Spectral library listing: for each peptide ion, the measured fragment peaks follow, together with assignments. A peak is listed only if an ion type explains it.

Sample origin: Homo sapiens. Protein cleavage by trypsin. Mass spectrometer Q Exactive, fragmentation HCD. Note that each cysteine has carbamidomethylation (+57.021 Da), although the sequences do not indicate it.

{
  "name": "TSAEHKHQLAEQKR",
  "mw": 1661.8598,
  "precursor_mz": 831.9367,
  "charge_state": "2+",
  "peaks": [[110.07,7,"imm(H)"],[175.12,31,"y1"],[266.16,16,"HK internal"],[431.27,16,"y3"],[498.23,8,"a5"],[526.22,24,"b5"],[637.86,38,"y10^2"],[654.32,35,"b6"],[737.89,6,"y12^2"],[744.43,16,"y6"],[773.37,18,"b7-18"],[822.93,25,"p-18^2"],[823.43,31,"p-17^2"],[872.49,35,"y7"],[919.43,9,"b8"],[1009.55,100,"y8"],[1032.52,7,"b9"],[1137.64,34,"y9"],[1232.60,5,"b11"],[1274.71,5,"y10"],[1488.75,10,"b13"]]
}
Estimated confidence: 99%

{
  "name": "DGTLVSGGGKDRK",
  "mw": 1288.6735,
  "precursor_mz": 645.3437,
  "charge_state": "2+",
  "peaks": [[129.10,5,"y1-18"],[147.11,2,"y1"],[246.11,5,"a3"],[256.09,21,"b3-18"],[274.10,43,"b3"],[303.21,14,"y2"],[359.19,2,"a4"],[369.18,27,"b4-18"],[387.19,21,"b4"],[402.72,5,"y8^2"],[418.24,2,"y3"],[452.25,8,"y9^2"],[458.26,5,"a5"],[468.25,2,"b5-18"],[486.26,3,"b5"],[508.80,9,"y10^2"],[550.31,2,"y11-18^2"],[559.32,3,"y11^2"],[572.29,6,"b12^2"],[587.83,12,"y12^2"],[603.36,2,"y5"],[636.34,10,"p-18^2"],[660.38,8,"y6"],[717.40,27,"y7"],[786.42,2,"y8-18"],[787.40,3,"y8-17"],[804.43,100,"y8"],[885.49,2,"y9-18"],[903.50,43,"y9"],[987.47,2,"b11"],[1016.58,8,"y10"]]
}
Estimated confidence: 99%

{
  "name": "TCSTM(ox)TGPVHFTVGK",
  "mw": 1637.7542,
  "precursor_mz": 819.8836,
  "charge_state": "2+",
  "peaks": [[110.07,10,"imm(H)"],[129.10,45,"y1-18"],[130.09,17,"y1-17"],[147.11,27,"y1"],[186.12,17,"y2-18"],[204.13,100,"y2"],[234.09,30,"a2"],[249.09,12,"TM(ox) internal"],[262.09,95,"b2"],[303.20,41,"y3"],[331.11,18,"b3-18"],[349.12,21,"b3"],[404.25,51,"y4"],[432.15,34,"b4-18"],[450.17,12,"b4"],[551.32,50,"y5"],[579.19,11,"b5-18"],[595.30,11,"y11^2"],[645.83,11,"y12^2"],[680.34,11,"y13-18^2"],[688.38,67,"y6"],[769.36,13,"y14^2"],[787.88,40,"p-64^2"],[810.87,16,"p-18^2"],[884.50,56,"y8"],[941.52,100,"y9"],[1024.56,12,"y10-18"],[1042.57,92,"y10"],[1088.44,17,"b10"],[1125.60,31,"y11-64"],[1189.60,34,"y11"],[1226.65,25,"y12-64"],[1235.52,12,"b11"],[1290.65,29,"y12"],[1313.68,54,"y13-64"],[1336.56,10,"b12"],[1377.68,53,"y13"],[1435.63,15,"b13"]]
}
Estimated confidence: 99%

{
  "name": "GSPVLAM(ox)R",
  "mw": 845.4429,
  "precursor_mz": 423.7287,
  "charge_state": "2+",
  "peaks": [[117.07,12,"a2"],[145.06,8,"b2"],[175.12,15,"y1"],[224.10,11,"b3-18"],[242.11,4,"b3"],[258.16,3,"y2-64"],[303.18,7,"y5^2"],[310.21,6,"PVL internal"],[319.70,20,"y6-64^2"],[322.15,4,"y2"],[329.19,16,"y3-64"],[351.70,52,"y6^2"],[376.16,3,"y3-17"],[393.19,26,"y3"],[442.28,74,"y4-64"],[506.27,100,"y4"],[541.34,37,"y5-64"],[605.34,39,"y5"],[638.40,33,"y6-64"],[702.39,18,"y6"]]
}
Estimated confidence: 99%